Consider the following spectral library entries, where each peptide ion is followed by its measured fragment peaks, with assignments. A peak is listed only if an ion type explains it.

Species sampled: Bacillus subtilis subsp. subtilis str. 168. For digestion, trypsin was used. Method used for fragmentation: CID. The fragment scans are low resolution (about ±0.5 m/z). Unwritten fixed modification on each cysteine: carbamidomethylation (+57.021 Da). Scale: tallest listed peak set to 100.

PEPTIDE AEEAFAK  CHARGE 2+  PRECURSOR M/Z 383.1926
173.0 : 18 "a2"
201.0 : 32 "b2"
218.2 : 2 "y2"
330.2 : 4 "b3"
374.2 : 32 "p-18(2+)"
436.3 : 14 "y4"
565.3 : 100 "y5"
566.3 : 5 "y5+i"
694.4 : 5 "y6"
Match confidence: 99%

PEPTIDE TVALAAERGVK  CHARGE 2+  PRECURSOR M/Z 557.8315
173.1 : 9 "a2"
201.1 : 16 "b2"
272.2 : 19 "b3"
385.3 : 9 "b4"
438.3 : 8 "b5-18"
456.3 : 9 "b5"
457.7 : 42 "y9(2+)"
527.6 : 79 "b6"
548.6 : 100 "p-18(2+)"
588.4 : 11 "y5"
659.3 : 39 "y6"
730.4 : 67 "y7"
731.5 : 15 "y7+i"
843.6 : 17 "y8"
852.4 : 9 "b9-17"
914.7 : 34 "y9"
915.6 : 16 "y9+i"
968.7 : 30 "b10"
969.6 : 12 "b10+i"
Match confidence: 99%

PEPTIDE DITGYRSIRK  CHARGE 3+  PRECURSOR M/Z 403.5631
201.1 : 18 "a2"
229.1 : 6 "b2"
387.2 : 4 "b4"
440.4 : 11 "y7(2+)"
491.0 : 100 "y8(2+)"
532.0 : 2 "b9(2+)"
Match confidence: 99%

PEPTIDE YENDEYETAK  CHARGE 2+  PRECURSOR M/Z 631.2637
265.1 : 24 "a2"
293.2 : 13 "b2"
319.2 : 3 "y3"
448.3 : 9 "y4"
505.3 : 5 "b4-17"
522.4 : 10 "b4"
611.3 : 27 "y5"
622.5 : 58 "p-18(2+)"
651.3 : 4 "b5"
722.5 : 3 "y6-18"
740.5 : 11 "y6"
741.5 : 5 "y6+i"
855.5 : 18 "y7"
856.4 : 4 "y7+i"
951.6 : 4 "y8-18"
952.4 : 6 "y8-17"
953.4 : 3 "y8-17+i"
969.5 : 100 "y8"
970.5 : 30 "y8+i"
1044.6 : 3 "b8"
1098.6 : 8 "y9"
1115.5 : 3 "b9"
Match confidence: 99%